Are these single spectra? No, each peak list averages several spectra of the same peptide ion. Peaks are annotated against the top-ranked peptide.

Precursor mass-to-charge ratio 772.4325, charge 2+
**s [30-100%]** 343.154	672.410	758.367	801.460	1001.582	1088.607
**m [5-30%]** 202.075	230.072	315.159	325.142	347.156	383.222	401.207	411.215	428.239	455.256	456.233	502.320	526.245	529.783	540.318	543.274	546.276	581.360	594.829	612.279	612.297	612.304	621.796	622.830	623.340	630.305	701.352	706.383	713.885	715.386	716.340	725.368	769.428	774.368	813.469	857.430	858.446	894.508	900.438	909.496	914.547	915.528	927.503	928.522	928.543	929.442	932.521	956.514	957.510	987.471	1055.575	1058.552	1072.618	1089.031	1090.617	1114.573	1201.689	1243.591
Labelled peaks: y4 = 502.320, y6 +GI = 672.410, y7 +E = 801.460, y8 +L = 914.547, y9 +S = 1001.582, y10 +S = 1088.607, y11 +L = 1201.689, b2 +DN = 230.072, b3 +L = 343.154, b4 +L = 456.233, b5 +S = 543.274, b6 +S = 630.305, b9 +LEG = 929.442, y13-17(2+) = 706.383, b3-18 = 325.142, b5-17 = 526.245, b6-18 = 612.297, b7-18 = 725.368, a2 = 202.075, a3 = 315.159, a4 = 428.239
First choice: DNLLSSLEGIEILK (confident, 99%)
Modified residues: none
Molecular formula: C68H118N16O24
Theoretical neutral mass: 1542.8505 Da
Bond coverage: 9 of 13

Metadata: The sample was sourced from Zea mays. Fragmentation type: CID.